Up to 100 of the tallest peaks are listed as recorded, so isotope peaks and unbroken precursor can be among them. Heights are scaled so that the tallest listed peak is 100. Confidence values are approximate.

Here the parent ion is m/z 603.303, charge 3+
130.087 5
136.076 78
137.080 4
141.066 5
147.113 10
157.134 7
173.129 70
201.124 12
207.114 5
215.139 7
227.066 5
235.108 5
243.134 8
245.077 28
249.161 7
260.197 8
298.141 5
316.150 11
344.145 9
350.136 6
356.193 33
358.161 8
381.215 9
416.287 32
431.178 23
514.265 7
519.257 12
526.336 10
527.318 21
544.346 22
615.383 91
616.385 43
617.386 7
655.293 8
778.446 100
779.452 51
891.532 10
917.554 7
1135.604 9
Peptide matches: {"SIDDLEDELYAQK(fo)LK": "90%"}
Mods: formylation on K13
Elemental formula: C79H126N18O30
Calculated monoisotopic mass: 1806.8887 Da
Matched intensity: 95%
Bond coverage: 11 of 14
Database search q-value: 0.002
Species: Mus musculus
Order taken from the database: S1-I2, L5-E6, D7-E8
Peak labels: 778.45 y6 | 615.38 y5 | 136.08 imm. Y | 173.13 a2 | 779.45 y6 isotope | 616.39 y5 isotope | 356.19 internal AQK(fo) | 416.29 y3 | 245.08 internal ED | 431.18 b4 | 544.35 y4 | 527.32 y4-NH3 | 201.12 b2 | 519.26 internal YAQK(fo) | 316.15 b3 | 147.11 y1 | 526.34 y4-H2O | 891.53 y7 | 381.22 y6-NH3(2+) | 344.15 internal IDD | 1135.60 y9 | 358.16 internal DLE | 243.13 internal LE | 655.29 b6-H2O | 260.20 y2 | 617.39 y5 2nd isotope | 215.14 internal LE-CO | 207.11 internal YA-CO | 298.14 b3-H2O | 235.11 internal YA | 227.07 internal ED-H2O | 130.09 y1-NH3 | 137.08 imm. Y isotope

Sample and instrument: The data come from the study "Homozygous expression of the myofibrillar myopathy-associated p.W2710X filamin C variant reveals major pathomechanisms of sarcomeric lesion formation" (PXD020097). The sample is from Mus musculus. Conditions of this sample: material: soleus muscle fiber sarcoplasm, laser-microdissected; extract: tryptic digest. Digestion protease: trypsin. The peptides were measured on Q Exactive.